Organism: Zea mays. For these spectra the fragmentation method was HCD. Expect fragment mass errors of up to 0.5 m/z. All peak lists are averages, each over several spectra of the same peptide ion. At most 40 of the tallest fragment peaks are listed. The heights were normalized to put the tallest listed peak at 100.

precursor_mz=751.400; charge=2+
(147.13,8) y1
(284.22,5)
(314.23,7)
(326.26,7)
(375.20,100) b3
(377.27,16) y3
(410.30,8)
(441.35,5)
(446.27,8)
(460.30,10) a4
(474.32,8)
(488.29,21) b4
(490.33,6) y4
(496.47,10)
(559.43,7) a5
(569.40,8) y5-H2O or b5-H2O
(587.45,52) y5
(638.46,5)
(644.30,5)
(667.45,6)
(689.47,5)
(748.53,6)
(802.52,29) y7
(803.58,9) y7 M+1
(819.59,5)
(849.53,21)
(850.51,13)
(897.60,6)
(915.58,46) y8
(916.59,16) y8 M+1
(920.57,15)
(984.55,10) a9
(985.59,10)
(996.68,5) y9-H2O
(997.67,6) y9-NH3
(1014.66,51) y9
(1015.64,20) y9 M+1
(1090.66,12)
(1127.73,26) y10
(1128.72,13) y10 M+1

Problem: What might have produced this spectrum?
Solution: C[Carbamidomethyl]DVIVINTPLTEK
Confidence in the match: near certain

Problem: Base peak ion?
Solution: The peak at m/z 375.20 comes from b3, that is, the first 3 residues (CDV), charge 1+.

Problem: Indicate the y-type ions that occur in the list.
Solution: y1, y3, y4, y5, y7, y8, y9 and y10.